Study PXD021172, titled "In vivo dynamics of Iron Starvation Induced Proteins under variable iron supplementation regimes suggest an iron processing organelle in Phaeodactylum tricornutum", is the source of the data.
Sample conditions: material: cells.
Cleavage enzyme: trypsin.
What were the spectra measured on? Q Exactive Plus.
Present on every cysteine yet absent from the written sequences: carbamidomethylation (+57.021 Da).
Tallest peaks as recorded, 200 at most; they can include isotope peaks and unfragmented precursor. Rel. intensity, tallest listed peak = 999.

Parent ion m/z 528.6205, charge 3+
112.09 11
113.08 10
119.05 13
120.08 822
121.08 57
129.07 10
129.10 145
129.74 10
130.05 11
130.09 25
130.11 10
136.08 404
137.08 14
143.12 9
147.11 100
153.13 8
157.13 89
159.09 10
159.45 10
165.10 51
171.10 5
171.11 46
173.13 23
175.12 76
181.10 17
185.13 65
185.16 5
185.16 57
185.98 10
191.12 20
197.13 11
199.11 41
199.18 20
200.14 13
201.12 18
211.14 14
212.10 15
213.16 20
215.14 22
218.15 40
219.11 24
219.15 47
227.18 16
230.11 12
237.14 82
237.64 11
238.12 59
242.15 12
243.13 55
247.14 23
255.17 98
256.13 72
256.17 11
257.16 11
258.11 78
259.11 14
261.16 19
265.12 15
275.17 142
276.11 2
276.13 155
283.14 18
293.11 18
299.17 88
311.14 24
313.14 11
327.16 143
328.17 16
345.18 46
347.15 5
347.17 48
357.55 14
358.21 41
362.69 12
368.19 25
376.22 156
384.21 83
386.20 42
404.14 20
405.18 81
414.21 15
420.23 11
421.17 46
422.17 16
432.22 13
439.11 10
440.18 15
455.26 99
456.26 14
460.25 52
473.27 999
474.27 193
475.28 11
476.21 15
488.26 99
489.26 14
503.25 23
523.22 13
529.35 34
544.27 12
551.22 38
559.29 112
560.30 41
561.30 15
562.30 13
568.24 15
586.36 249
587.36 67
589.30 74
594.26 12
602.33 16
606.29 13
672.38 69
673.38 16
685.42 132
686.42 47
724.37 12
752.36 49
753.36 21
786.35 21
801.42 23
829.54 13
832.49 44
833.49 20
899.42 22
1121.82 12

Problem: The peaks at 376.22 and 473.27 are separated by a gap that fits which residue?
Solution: Between the peaks lies a gap of 97.05, matching proline (P), for which the residue mass is 97.05.

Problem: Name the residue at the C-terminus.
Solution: Lysine (K)

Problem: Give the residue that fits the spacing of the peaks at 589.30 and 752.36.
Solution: The separation is 163.06, consistent with tyrosine (Y) at residue mass 163.06.

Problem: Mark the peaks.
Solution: {"147.11": "y1 +K", "218.15": "y2 +A", "275.17": "y3 +G", "376.22": "y4 +T", "473.27": "y5 +P", "237.14": "y5(2+)", "586.36": "y6 +I", "685.42": "y7 +V", "832.49": "y8 +F", "185.13": "b2 +LA", "460.25": "b4 +FQ", "589.30": "b5 +E", "752.36": "b6 +Y", "899.42": "b7 +F", "129.10": "y1-H2O", "130.09": "y1-NH3", "200.14": "y2-H2O", "201.12": "y2-NH3", "257.16": "y3-H2O", "358.21": "y4-H2O", "455.26": "y5-H2O", "157.13": "a2", "561.30": "a5", "724.37": "a6", "129.07": "internal GA", "171.11": "internal PT-CO", "181.10": "internal PT-H2O", "185.16": "internal VI-CO", "191.12": "internal AF-CO", "199.11": "internal PT", "211.14": "internal IP", "212.10": "internal TGA-H2O", "213.16": "internal VI", "219.11": "internal AF", "219.15": "internal FV-CO", "230.11": "internal TGA", "238.12": "internal PTG-H2O", "247.14": "internal FV", "256.13": "internal PTG", "258.11": "internal QE", "265.12": "internal EY-CO", "276.13": "internal FQ", "283.14": "internal YF-CO", "293.11": "internal EY", "311.14": "internal YF", "327.16": "internal PTGA", "347.17": "internal AFQ", "405.18": "internal FQE", "421.17": "internal QEY", "422.17": "internal EYF-H2O", "440.18": "internal EYF", "476.21": "internal AFQE", "568.24": "internal FQEY", "120.08": "imm(F)", "136.08": "imm(Y)", "121.08": "imm(F) 13C", "137.08": "imm(Y) 13C", "237.64": "y5(2+) 13C", "259.11": "internal QE 13C", "328.17": "internal PTGA 13C", "474.27": "y5 13C", "475.28": "y5 13C2", "587.36": "y6 13C", "686.42": "y7 13C", "753.36": "b6 13C", "833.49": "y8 13C"}

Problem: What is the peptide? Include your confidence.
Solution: LAFQEYFVIPTGAK (0.99)

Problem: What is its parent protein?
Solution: phosphopyruvate hydratase (Q5WQL9), residues 148 to 161.

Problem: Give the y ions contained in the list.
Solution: y1, y2, y3, y4, y5, y6, y7 and y8.

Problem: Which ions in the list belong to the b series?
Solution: b2, b4, b5, b6 and b7.

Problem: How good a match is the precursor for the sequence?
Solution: By calculation the m/z is 528.6205, which means an error of +0.1 ppm.